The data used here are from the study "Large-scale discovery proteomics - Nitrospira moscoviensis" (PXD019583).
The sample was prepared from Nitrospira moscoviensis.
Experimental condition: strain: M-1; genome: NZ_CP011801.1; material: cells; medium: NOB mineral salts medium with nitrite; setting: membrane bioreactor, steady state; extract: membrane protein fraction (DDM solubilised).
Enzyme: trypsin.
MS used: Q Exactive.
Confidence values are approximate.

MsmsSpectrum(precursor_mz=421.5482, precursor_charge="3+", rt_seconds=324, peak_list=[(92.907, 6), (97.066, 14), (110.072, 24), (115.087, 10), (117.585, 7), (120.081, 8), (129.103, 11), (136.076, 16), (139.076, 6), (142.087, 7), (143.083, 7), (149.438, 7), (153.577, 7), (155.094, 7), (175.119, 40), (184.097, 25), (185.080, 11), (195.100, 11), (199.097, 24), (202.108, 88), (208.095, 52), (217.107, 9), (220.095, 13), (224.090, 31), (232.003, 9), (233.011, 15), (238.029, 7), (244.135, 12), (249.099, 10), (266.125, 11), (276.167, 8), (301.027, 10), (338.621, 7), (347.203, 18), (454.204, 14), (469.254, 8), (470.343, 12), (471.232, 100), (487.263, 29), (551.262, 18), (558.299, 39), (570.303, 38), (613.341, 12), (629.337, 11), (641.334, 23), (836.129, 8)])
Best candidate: RQADVAAGM(ox)ATR (secure)
Calculated monoisotopic mass: 1261.6197 Da | Precursor mass error: +2.4 ppm | Matched intensity: 41% | Backbone bonds with an ion: 7 of 11 | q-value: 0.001 | Protein match: Lipoprotein (NITMOv2_1444, A0A0K2GA76) | Residues: 133-144 | Organism: Nitrospira moscoviensis | Residues the ladder does not order: R1-D4, G8-M9
What each peak is:
175.119,y1
276.167,y2
347.203,y3
551.262,y5
471.232,b4
570.303,b5
641.334,b6
487.263,y5-CH4SO
558.299,y6-CH4SO
629.337,y7-CH4SO
454.204,b4-NH3
613.341,a6